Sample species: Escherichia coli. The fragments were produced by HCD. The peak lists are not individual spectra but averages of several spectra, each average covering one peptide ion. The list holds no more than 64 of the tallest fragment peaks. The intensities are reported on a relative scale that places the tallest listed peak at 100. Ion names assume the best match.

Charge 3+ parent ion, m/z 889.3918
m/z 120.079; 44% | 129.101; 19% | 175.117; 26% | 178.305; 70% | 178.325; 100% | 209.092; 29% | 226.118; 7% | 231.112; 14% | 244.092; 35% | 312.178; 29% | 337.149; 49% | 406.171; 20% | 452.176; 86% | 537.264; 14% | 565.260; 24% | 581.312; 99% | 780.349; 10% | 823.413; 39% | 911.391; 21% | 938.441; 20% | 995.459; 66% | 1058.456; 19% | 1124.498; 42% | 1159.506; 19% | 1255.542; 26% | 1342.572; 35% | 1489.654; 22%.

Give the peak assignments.
  175.117 y1
  312.178 y2
  581.312 y5
  823.413 y7
  938.441 y8
  995.459 y9
  1124.498 y10
  1255.542 y11
  1342.572 y12
  1489.654 y13
  226.118 b2
  209.092 b2-NH3
  337.149 b3-NH3
  452.176 b4-NH3
  565.260 b5-NH3
  780.349 b7-H2O
  911.391 b8-H2O
  1058.456 b9-H2O
  1159.506 b10-H2O
  244.092 int. QD
  120.079 imm. F

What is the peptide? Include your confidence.
QPQDIDTMFTFSMEGN(deam)NQPTAHR
Probability correct: 95%
Could also be: none in contention

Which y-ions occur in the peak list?
y1, y2, y5, y7, y8, y9, y10, y11, y12 and y13.

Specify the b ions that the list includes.
b2.